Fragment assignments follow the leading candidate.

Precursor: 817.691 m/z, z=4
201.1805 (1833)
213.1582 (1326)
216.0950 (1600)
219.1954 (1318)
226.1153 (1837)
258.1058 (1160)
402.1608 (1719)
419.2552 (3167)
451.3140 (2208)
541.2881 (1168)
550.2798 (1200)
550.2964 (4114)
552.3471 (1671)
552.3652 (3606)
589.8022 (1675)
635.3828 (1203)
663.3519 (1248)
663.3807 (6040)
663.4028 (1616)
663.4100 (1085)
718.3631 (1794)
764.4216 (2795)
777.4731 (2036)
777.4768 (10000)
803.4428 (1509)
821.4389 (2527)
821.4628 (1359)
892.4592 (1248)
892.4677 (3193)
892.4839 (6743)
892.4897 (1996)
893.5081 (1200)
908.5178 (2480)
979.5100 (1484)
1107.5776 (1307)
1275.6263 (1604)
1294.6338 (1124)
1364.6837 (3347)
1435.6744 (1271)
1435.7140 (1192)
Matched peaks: 451.3140 y1 | 552.3652 y2 | 777.4768 y4 | 908.5178 y5 | 419.2552 b1 | 550.2964 b2 | 663.3807 b3 | 764.4216 b4 | 892.4839 b6 | 979.5100 b7 | 1107.5776 b8 | 1364.6837 b11 | 1435.7140 b12 | 663.4028 y3-NH3 | 803.4428 b5-H2O | 1275.6263 b10-H2O | 635.3828 a3 | 213.1582 VL internal | 258.1058 ADA internal | 402.1608 SQAD internal
Matches:
  (itraq8)-NMITGASQADAAVLVVAATDGVMPQTK(itraq8), 0.99
Modified residues: an iTRAQ 8-plex tag on the N-terminus and an iTRAQ 8-plex tag on K27 | Formula: C126[13C]14H239N37[15N]2O45S2 | Calculated monoisotopic mass: 3266.7464 Da | Source protein: Elongation factor 1-alpha (tuf, A0A097QW59) | Residues the ladder does not order: G5-A6, A9-A11, V13-V22, P24-Q25

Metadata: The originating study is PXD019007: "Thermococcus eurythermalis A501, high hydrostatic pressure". The analysed material came from Thermococcus eurythermalis. Conditions of this sample: strain: A501; material: cells; medium: Thermococcales rich medium; genome: CP008887-CP008888. The proteins underwent trypsin digestion. MS used: TripleTOF 5600.